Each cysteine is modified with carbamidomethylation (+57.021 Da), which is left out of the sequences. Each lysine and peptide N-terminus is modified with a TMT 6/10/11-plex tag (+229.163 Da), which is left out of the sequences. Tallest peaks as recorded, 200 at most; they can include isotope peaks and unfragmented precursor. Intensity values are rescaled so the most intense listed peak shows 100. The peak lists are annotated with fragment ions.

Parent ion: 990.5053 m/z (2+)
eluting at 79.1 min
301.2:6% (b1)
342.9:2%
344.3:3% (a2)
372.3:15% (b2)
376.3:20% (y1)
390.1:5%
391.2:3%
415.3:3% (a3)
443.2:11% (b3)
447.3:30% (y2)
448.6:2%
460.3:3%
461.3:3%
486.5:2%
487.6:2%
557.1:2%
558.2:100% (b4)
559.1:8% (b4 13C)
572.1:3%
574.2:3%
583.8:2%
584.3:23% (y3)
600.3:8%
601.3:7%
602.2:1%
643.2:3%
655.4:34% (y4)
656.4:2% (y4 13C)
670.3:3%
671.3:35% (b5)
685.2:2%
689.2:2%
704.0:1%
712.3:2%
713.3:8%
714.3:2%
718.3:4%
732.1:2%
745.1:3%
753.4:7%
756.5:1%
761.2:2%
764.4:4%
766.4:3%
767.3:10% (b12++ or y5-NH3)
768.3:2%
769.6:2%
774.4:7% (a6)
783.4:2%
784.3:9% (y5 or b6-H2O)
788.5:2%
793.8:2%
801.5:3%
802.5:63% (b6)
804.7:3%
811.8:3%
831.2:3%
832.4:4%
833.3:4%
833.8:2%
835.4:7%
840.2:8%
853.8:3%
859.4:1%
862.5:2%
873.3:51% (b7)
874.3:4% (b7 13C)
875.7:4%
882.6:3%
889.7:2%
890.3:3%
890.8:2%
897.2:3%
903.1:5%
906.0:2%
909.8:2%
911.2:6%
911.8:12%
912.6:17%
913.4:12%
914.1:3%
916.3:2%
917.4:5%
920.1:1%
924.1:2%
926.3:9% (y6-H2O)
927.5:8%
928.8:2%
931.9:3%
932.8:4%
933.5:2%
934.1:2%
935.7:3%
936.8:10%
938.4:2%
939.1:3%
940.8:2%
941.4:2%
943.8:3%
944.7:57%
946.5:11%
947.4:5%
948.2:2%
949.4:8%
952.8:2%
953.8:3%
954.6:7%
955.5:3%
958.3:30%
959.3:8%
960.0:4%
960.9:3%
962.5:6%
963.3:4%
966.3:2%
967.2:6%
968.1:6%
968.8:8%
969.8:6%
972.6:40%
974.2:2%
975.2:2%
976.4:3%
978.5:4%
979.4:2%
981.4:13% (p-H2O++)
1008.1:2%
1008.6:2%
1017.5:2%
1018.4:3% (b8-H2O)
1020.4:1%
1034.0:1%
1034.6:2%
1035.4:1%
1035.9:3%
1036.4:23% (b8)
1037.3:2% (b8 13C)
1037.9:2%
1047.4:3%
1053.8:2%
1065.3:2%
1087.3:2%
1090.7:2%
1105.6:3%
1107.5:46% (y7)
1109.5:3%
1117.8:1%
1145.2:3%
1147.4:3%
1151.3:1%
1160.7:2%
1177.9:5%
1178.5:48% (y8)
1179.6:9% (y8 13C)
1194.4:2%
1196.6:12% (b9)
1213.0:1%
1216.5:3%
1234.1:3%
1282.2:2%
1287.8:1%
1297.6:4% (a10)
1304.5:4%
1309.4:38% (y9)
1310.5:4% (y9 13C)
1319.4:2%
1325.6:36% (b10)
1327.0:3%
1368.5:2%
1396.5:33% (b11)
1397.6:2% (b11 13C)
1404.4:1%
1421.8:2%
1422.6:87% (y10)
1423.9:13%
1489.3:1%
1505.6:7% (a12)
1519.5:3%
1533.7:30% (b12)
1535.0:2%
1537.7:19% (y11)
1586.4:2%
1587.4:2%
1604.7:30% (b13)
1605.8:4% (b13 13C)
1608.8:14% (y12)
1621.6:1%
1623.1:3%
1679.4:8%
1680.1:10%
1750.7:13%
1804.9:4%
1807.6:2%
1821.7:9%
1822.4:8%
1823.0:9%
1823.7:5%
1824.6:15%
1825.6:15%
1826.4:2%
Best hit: AAADLMAYCEAHAK (0.99)
PTMs: only the fixed ones
Intensity explained: 56%
Bonds covered: 13 of 13
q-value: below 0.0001
Protein: Guanine nucleotide-binding protein G(I)/G(S)/G(O) subunit gamma-2 (Gng2, P63213)
Protein's organism: Mus musculus
Measured neutral mass: 1978.996 Da
Order not shown by the fragments: none

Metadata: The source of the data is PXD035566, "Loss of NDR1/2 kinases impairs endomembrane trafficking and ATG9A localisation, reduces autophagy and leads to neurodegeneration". The sample derives from Mus musculus. Sample details: strain: C57BL/6J background; material: hippocampus; time: postnatal day 20; extract: total proteome (phospho-enrichment flow-through), high-pH reversed-phase fraction; tmt mix: 5 control and 5 Ndr1/2 double knockout hippocampi; fraction: high-pH fraction 4. Proteins were cut into peptides with trypsin. Instrument: Orbitrap Eclipse (fragmentation by CID). Low-resolution MS/MS; allow 0.5 m/z on fragment masses.